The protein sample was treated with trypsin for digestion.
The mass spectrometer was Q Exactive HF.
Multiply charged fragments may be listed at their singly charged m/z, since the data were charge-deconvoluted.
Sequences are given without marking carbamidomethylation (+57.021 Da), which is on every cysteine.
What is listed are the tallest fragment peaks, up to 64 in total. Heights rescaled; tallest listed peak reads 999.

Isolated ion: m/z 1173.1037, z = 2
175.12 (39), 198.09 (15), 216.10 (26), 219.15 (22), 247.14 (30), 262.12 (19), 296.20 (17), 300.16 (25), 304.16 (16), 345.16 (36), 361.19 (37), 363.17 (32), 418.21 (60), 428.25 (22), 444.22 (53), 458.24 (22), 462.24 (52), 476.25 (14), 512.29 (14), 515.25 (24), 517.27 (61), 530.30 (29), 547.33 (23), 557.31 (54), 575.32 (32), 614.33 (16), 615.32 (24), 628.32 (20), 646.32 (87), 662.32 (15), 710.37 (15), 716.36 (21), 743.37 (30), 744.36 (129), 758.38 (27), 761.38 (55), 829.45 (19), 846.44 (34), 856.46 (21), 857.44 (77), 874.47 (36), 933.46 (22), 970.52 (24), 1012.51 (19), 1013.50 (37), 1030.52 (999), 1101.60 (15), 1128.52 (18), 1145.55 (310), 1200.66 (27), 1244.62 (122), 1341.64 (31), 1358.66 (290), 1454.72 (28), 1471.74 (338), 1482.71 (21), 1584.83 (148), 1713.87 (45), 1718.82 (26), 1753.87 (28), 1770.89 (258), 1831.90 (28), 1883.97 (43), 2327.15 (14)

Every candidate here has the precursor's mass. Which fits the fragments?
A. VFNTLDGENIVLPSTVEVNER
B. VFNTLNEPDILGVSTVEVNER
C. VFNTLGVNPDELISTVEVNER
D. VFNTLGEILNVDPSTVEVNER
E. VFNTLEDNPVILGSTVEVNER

VFNTLGEILNVDPSTVEVNER, choice D. Series b and y, matched ions: 14 for A, 13 for B, 15 for C, 25 for D and 13 for E.

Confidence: high, 99%
Fragment assignments: y1 = 175.12, int. NT-H2O = 198.09, int. NT = 216.10, a2 = 219.15, b2 = 247.14, int. FN = 262.12, int. LGE = 300.16, y2 = 304.16, int. FNT-H2O = 345.16, b3 = 361.19, int. FNT = 363.17, y3 = 418.21, b4-H2O = 444.22, b4 = 462.24, int. FNTL = 476.25, y4 = 517.27, a5 = 547.33, b5-H2O = 557.31, b5 = 575.32, b6-H2O = 614.33, b6-NH3 = 615.32, y5 = 646.32, b7-H2O = 743.37, b7-NH3 = 744.36, b7 = 761.38, y7 = 846.44, b8-H2O = 856.46, y15 2+ = 857.44, b8 = 874.47, y8 = 933.46, b9-NH3 = 970.52, y9-H2O = 1012.51, y9-NH3 = 1013.50, y9 = 1030.52, b10 = 1101.60, y10-NH3 = 1128.52, y10 = 1145.55, b11 = 1200.66, y11 = 1244.62, y12-NH3 = 1341.64, y12 = 1358.66, y13-NH3 = 1454.72, y13 = 1471.74, y14 = 1584.83, y15 = 1713.87, y16-NH3 = 1753.87, y16 = 1770.89, y17 = 1883.97